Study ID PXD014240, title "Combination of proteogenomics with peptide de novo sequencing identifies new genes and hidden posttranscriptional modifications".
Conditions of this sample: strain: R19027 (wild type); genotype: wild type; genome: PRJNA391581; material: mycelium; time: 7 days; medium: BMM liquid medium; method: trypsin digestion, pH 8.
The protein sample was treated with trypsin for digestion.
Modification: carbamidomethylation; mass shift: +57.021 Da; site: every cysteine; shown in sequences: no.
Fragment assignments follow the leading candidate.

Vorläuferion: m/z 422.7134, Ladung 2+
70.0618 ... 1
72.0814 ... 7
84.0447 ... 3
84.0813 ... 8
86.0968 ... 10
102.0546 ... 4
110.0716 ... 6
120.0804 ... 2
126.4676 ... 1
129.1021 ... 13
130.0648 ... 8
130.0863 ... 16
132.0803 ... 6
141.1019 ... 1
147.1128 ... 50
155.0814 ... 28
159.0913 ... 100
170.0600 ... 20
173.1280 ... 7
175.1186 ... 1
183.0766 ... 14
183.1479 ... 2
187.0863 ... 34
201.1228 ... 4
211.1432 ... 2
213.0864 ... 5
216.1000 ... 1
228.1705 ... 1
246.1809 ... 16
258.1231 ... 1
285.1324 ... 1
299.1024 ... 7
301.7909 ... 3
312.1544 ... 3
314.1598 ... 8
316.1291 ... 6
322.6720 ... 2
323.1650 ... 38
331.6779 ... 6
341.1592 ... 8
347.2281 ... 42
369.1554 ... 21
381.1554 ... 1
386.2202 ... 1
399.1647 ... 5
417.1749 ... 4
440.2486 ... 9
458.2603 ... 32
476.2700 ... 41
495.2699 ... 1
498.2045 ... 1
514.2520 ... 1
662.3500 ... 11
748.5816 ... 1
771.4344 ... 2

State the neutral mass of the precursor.
(m/z − 1.00728) × 2 = 843.412 Da.

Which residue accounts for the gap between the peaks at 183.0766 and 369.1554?
The match is tryptophan (W): gap 186.0788, residue mass 186.0793.

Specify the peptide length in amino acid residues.
Length: 7 residues.

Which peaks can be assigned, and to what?
147.1128	y(1) +K
246.1809	y(2) +V
347.2281	y(3) +T
476.2700	y(4) +E
662.3500	y(5) +W
331.6779	y(5)^2
183.0766	b(2) +[Gln->pyro-Glu]-QA
369.1554	b(3) +W
129.1021	y(1)-18
130.0863	y(1)-17
228.1705	y(2)-18
458.2603	y(4)-18
322.6720	y(5)-18^2
323.1650	y(5)-17^2
84.0447	a(1)
155.0814	a(2)
341.1592	a(3)
173.1280	int TV-28
201.1228	int TV
258.1231	int AW
316.1291	int WE
399.1647	int WET-18
417.1749	int WET
72.0814	immonium V
84.0813	immonium K-17
102.0546	immonium E
159.0913	immonium W

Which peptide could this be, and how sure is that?
[Gln->pyro-Glu]-QAWETVK - 99%

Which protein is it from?
Nucleoporin POM33 (SMACR_00774, A0A8S8ZVA8), residues 254 to 260.

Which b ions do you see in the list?
b2 and b3.

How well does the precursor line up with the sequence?
That is an error of -0.5 ppm, since the calculated m/z is 422.7136.

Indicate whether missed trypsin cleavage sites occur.
No missed cleavages.